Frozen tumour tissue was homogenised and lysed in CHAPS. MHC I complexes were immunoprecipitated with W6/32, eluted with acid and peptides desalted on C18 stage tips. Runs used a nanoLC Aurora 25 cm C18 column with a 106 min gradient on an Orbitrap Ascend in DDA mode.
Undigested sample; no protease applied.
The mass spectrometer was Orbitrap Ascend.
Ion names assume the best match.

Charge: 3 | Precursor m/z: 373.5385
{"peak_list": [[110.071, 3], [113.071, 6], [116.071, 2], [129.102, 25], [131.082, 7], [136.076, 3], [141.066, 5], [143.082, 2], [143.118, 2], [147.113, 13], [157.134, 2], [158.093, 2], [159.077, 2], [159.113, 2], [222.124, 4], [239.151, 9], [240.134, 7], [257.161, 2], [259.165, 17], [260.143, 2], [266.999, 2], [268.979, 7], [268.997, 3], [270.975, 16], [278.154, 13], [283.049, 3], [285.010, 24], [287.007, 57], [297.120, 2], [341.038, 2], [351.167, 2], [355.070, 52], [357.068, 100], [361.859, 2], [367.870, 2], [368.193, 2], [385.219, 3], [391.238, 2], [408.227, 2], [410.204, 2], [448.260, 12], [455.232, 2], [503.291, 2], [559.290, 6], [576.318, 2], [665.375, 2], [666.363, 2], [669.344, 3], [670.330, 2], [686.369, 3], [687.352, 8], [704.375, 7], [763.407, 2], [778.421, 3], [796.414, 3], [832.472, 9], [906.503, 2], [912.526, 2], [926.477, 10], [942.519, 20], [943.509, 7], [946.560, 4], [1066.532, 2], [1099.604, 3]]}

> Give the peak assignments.
  147.113 y1 +K
  278.154 y2 +M
  391.238 y3 +L
  448.260 y4 +G
  576.318 y5 +Q
  704.375 y6 +Q
  832.472 y7 +K
  159.077 b2 +GT
  129.102 y1-H2O
  260.143 y2-H2O
  559.290 y5-NH3
  687.352 y6-NH3
  408.227 y7-NH3^2
  943.509 y8-NH3
  141.066 b2-H2O
  131.082 a2

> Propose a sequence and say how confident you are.
1. GTQKQQGLMK - secure

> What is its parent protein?
Serine/threonine-protein kinase/endoribonuclease IRE2 (ERN2, Q76MJ5), residues 94 to 103.

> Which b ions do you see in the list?
b2.